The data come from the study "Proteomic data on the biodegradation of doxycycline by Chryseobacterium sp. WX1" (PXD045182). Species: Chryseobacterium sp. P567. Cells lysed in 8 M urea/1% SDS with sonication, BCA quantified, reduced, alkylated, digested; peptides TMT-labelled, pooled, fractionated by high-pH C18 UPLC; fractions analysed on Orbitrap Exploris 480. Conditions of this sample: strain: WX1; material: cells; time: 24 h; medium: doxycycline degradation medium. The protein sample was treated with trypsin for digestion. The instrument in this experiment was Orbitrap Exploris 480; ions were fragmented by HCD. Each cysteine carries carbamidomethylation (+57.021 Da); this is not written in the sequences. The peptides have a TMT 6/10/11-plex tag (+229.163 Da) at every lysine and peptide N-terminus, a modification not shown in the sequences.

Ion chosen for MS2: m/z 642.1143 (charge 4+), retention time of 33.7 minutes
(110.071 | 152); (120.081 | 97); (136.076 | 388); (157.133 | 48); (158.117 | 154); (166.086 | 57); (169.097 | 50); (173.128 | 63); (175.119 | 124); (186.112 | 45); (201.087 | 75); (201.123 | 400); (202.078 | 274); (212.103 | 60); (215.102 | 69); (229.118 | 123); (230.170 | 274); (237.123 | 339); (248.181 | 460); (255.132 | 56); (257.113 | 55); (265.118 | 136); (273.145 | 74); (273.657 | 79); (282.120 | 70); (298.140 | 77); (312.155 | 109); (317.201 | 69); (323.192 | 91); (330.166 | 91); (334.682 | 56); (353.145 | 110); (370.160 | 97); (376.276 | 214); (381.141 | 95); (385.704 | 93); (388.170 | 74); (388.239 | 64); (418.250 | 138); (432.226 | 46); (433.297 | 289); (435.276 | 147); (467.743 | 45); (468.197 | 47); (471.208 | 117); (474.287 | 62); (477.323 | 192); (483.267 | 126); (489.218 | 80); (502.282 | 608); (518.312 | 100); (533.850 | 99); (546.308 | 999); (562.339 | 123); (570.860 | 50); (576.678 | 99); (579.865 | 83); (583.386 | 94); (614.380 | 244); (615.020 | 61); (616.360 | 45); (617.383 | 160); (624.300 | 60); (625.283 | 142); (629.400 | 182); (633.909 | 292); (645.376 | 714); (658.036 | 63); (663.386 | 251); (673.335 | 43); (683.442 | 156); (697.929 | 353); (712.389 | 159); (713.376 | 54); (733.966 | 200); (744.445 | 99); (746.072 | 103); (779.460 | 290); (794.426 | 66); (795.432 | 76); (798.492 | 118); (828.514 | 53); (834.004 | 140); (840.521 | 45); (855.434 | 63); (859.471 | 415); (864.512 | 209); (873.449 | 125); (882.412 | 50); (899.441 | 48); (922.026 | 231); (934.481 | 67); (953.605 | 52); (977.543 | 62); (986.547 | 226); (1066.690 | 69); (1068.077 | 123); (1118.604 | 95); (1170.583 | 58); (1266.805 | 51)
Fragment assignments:
- 175.119: y_1
- 230.170: tag ion
- 317.201: b_1
- 388.239: b_2
- 474.287: a_3
- 483.267: y_4
- 502.282: b_3
- 533.850: y_7^2
- 583.386: y_8^2
- 633.909: y_9^2
- 683.442: y_10^2
- 713.376: b_5
- 733.966: y_11^2
- 798.492: y_12^2
- 834.004: y_13^2
- 840.521: y_5
- 882.412: b_7-17
- 899.441: b_7
- 953.605: y_6
- 1066.690: y_7
- 1266.805: y_9
Top hit: SANPNGEAETVTVLLKPNPR (confidence 99%)
PTMs: only the fixed ones
Calculated mass: 2564.4328 Da
Explained intensity: 19%
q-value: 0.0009
Neutral mass: 2564.428 Da
Residues the ladder does not order: P4-N5, G6-E7, P17-P19